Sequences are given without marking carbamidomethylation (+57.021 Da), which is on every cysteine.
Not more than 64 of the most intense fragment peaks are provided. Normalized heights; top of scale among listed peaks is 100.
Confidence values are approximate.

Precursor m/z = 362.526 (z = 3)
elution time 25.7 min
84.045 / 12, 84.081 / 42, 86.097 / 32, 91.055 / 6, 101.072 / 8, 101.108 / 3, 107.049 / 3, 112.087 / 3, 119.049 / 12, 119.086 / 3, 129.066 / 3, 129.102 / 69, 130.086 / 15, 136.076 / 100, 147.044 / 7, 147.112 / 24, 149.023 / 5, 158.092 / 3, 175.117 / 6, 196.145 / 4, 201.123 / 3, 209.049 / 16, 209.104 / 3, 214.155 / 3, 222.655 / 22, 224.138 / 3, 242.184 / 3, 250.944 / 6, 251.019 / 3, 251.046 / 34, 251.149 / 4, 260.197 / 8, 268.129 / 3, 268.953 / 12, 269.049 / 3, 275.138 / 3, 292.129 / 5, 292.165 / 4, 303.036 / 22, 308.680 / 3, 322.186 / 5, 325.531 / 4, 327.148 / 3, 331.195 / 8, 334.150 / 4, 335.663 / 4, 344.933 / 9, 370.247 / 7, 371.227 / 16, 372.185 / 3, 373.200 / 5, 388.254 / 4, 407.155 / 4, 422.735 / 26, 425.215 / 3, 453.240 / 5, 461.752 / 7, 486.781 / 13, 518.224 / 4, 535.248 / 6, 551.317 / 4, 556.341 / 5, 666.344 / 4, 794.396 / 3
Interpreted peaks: y1 +K (147.11), y2 +I (260.20), y3 +Q (388.25), y4 +Y (551.32), y5 +D (666.34), y6 +Q (794.40), y7^2+ +K (461.75), b2 +YK (292.17), b4 +QD (535.25), b4^2+ (268.13), y1-18 (129.10), y1-17 (130.09), y2-18 (242.18), y3-18 (370.25), y3-17 (371.23), y7-17^2+ (453.24), b2-17 (275.14), b4-17 (518.22), int KQD (372.19), int QDY (407.16), Imm-Q-17 (84.05), Imm-K-17 (84.08), Imm-L/I (86.10), Imm-Q (101.07), Imm-K (101.11), Imm-Y (136.08)
Suggested sequence: YKQDYQIK (prob. 99%)
Calculated monoisotopic mass: 1084.5553 Da | Bond coverage: 7 of 7 | Protein's organism: Bacillus atrophaeus | Neutral mass: 1084.556 Da | Stretches of unproven order: none

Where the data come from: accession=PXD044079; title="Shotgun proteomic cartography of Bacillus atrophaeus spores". organism=Bacillus atrophaeus ATCC 9372. Sample details: strain: ATCC 9372; material: spores; extract: SDS-PAGE single band, trypsin digest. Enzyme: trypsin. Data were collected on Q Exactive HF.